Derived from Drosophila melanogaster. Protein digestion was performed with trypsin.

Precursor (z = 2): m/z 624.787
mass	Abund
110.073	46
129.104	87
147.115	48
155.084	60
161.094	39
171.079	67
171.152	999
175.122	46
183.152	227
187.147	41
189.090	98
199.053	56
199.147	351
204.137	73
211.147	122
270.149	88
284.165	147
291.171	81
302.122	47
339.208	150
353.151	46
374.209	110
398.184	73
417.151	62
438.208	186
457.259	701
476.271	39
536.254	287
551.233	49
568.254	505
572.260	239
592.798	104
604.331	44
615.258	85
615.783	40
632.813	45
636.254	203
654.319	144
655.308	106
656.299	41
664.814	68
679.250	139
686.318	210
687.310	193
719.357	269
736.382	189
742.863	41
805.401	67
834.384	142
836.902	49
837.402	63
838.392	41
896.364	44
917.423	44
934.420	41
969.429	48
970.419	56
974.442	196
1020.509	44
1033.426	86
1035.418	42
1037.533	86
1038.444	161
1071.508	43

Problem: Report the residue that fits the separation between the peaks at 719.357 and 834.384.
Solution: The observed gap, 115.027, agrees with the residue mass of aspartate (D), 115.027.

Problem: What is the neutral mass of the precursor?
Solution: (m/z − 1.00728) × 2 = 1247.559 Da.

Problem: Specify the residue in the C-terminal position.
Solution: Arginine (R)

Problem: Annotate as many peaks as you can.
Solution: 175.122 y1 +R | 457.259 y4 +PNA | 719.357 y6 +FD | 834.384 y7 +D | 1038.444 y9 +GM[+15.9949] | 568.254 y10^2 +P | 211.147 b2 +IP | 917.423 y8-CH4SO | 974.442 y9-CH4SO | 1071.508 y10-CH4SO | 536.254 y10-CH4SO^2 | 183.152 a2 | 592.798 parent-CH4SO^2 | 302.122 int. PGM[+15.9949] | 417.151 int. PGM[+15.9949]D | 679.250 int. PGM[+15.9949]DFD

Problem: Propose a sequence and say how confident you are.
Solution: IPGM[+15.9949]DFDPNAR [very high]

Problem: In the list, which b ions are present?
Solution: b2.

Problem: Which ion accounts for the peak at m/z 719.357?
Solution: m/z 719.357 = y6; the last 6 residues (FDPNAR), charge 1+.

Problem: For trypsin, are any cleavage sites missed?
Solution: Zero missed sites.